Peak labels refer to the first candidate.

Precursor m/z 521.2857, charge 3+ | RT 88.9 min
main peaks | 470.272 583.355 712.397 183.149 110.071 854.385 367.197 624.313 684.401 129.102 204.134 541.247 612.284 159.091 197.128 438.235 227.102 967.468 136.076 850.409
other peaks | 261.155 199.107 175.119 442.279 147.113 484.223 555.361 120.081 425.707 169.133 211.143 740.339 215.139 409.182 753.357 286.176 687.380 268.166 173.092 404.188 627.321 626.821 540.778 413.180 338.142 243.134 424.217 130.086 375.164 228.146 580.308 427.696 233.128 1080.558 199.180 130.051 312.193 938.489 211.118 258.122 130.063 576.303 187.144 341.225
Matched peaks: {"110.071": "imm. H", "169.133": "a2", "175.119": "y1", "197.128": "b2", "268.166": "internal-LTA-H2O", "286.176": "internal-LTA", "312.193": "internal-PLT", "404.188": "y3", "427.696": "y7²⁺", "540.778": "y9²⁺", "541.247": "y4", "576.303": "y10²⁺", "612.284": "y5", "626.821": "y11²⁺", "627.321": "y11²⁺ 13C", "740.339": "y6", "854.385": "y7", "967.468": "y8", "1080.558": "y9"}
First choice: VPLTALLNQAHNDR (confidence 99%)
Modified residues: none | Theoretical neutral mass: 1560.8372 Da | Matched intensity: 27% | Bond coverage: 11 of 13 | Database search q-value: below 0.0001 | From protein: TRIO and F-actin-binding protein (Triobp, Q99KW3) | Measured neutral mass: 1560.835 Da | Residues the ladder does not order: V1-P2, N12-D13

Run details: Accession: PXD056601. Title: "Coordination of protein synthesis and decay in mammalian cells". The sample was taken from Mus musculus. Enzyme: trypsin. Which instrument and fragmentation? Orbitrap Exploris 480 and HCD.